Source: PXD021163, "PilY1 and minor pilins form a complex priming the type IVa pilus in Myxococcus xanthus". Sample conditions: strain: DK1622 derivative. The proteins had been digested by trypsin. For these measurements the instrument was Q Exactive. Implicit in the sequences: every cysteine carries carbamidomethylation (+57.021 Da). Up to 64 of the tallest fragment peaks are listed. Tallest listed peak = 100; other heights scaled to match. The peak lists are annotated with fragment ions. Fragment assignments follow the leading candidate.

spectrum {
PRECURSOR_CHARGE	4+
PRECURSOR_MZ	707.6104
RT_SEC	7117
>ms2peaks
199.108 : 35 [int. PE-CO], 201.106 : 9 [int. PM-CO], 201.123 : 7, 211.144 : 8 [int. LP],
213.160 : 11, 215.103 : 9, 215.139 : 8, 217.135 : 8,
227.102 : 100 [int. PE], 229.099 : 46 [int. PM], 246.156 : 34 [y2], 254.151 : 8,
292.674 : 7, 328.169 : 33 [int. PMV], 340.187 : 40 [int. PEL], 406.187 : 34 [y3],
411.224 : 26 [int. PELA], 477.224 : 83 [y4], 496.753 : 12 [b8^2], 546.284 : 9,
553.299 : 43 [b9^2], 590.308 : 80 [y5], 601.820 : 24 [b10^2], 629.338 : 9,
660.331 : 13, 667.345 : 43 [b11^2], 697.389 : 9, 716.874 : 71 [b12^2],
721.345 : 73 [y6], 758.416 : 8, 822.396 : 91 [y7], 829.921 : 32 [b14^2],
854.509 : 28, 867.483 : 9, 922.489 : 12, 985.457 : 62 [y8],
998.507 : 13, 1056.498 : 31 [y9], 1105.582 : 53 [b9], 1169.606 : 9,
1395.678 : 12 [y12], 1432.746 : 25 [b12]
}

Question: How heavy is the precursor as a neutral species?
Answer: The neutral mass is 2826.412 Da, from (m/z − 1.00728) × 4.

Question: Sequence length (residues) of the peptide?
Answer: Length: 24 residues.

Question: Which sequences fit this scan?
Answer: {"KGDRVCIYLPMVPELAYTMLACAR": 0.99}

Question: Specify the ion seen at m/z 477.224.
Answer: Identity of m/z 477.224: y4 - the last 4 residues (ACAR), charge 1+.

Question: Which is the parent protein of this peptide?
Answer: Acetyl-coenzyme A synthetase (acsA, Q1D030), residues 132 to 155.